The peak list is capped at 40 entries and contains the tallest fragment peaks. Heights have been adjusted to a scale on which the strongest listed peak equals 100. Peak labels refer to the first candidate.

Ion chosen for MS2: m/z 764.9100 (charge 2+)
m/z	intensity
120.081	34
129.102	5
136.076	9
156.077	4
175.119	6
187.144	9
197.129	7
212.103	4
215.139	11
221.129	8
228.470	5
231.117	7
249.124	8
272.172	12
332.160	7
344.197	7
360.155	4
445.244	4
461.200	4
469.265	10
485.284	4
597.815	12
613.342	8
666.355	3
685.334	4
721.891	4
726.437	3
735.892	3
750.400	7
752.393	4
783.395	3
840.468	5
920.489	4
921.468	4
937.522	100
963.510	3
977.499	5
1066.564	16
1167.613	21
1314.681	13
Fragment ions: imm. F = 120.081, y1 = 175.119, a2 = 187.144, b2-18 = 197.129, internal-PN = 212.103, b2 = 215.139, internal-TF-28 = 221.129, internal-TF = 249.124, y2 = 272.172, b3-18 = 344.197, b4-18 = 445.244, y8^2 = 469.265, y4 = 485.284, y5 = 613.342, internal-PNIQNV = 666.355, y7 = 840.468, y8-17 = 920.489, y8 = 937.522, y9 = 1066.564, y10 = 1167.613, y11 = 1314.681
Assignment: ITFTEPNIQNVPR
Match probability: 0.99
Molecular formula: C68H109N19O21
Calculated mass: 1527.8045 Da
Precursor error: +0.6 ppm
Explained intensity: 75%
Bond coverage: 9 of 12
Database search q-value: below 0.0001
From protein: DNA polymerase theta (POLQ, O75417)
Position in protein: 2242-2254
Taxon: Homo sapiens
Residues whose order the peaks leave open: I1-T2, N7-I8, N10-V11

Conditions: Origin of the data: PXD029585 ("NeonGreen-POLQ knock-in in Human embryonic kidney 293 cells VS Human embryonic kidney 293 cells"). The sample derives from Homo sapiens. Sample details: strain: HEK-293T; material: nuclear extract; extract: mNeonGreen-Trap immunoprecipitation. Cleaved with trypsin. Fragmentation was carried out by HCD, with Orbitrap Exploris 480 as the instrument.